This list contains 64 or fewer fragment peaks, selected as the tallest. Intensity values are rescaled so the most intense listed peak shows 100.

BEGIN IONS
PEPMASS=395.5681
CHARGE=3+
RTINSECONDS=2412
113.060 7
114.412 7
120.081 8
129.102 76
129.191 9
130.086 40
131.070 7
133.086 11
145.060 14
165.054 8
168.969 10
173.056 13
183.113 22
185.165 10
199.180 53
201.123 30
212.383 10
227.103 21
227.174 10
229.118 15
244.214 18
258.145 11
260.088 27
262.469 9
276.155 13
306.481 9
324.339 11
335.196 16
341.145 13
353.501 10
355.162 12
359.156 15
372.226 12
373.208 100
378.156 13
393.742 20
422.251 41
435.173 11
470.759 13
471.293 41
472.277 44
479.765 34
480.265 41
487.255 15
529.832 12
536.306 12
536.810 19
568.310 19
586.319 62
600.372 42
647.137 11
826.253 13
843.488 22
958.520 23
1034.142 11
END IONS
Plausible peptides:
1. ILDGSVKVPEK (0.99)
Modifications: none
Monoisotopic mass: 1183.6812 Da
Precursor mass error: +1.0 ppm
Backbone bonds with an ion: 8 of 10
Measured neutral mass: 1183.682 Da
Residues whose order the peaks leave open: S5-V6, E10-K11
Peak labels:
- 129.10: y1-H2O
- 130.09: y1-NH3
- 145.06: int. GS
- 173.06: int. DG
- 199.18: a2
- 201.12: int. LD-CO
- 227.10: int. PE
- 227.17: b2
- 229.12: int. LD
- 258.15: y2-H2O
- 260.09: int. DGS
- 276.16: y2
- 359.16: int. DGSV
- 372.23: int. GSVK
- 373.21: y3
- 393.74: y7++
- 422.25: y8++
- 470.76: y9-H2O++
- 472.28: y4
- 479.77: y9++
- 480.27: y9++ isotope
- 536.31: y10++
- 600.37: y5
- 843.49: y8
- 958.52: y9

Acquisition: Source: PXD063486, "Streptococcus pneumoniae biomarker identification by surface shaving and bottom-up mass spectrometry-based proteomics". The sample was obtained from Streptococcus pneumoniae. Surface proteomics of 11 genetically diverse clinical Streptococcus pneumoniae strains, selected by pan-genome analysis, to find species-specific protein and peptide biomarkers for diagnostics and treatment targets. Each strain was surface-shaved with trypsin in three biological replicates and analysed by label-free LC-MS/MS. The sample: strain: CCUG 17113; material: intact cells (surface-shaved peptides); medium: Columbia agar with 5% horse blood; time: 18 h (stationary phase); extract: trypsin surface shaving; method: Orbitrap Fusion Lumos, DDA. The protease used was trypsin.